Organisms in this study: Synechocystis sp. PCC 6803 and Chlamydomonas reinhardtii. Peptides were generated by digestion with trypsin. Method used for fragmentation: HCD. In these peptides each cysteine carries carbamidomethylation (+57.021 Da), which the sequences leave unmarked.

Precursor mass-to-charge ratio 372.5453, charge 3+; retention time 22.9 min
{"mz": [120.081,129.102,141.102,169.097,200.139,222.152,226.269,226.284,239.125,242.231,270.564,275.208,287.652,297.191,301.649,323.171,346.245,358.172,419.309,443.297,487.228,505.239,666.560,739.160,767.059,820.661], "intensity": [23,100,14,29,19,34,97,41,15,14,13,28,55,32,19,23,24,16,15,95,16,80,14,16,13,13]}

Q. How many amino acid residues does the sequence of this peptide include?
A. A total of 11 residues.

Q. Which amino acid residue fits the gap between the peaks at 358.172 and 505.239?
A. The two peaks differ by 147.067; this matches phenylalanine (F), residue mass 147.068.

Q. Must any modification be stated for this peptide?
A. Yep: deamidation on N1.

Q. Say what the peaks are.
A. {"120.081": "imm. F", "129.102": "y1-H2O", "222.152": "y4++", "275.208": "y2", "297.191": "PAK internal", "301.649": "b6++", "346.245": "y3", "358.172": "b4", "443.297": "y4", "487.228": "b5-H2O", "505.239": "b5"}

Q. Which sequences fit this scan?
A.
1) N(deam)GGKFPAPAKK, firm

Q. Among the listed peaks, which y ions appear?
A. y2, y3 and y4.

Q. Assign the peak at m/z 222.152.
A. At m/z 222.152 the ion is y4++, which denotes the last 4 residues (PAKK), charge 2+.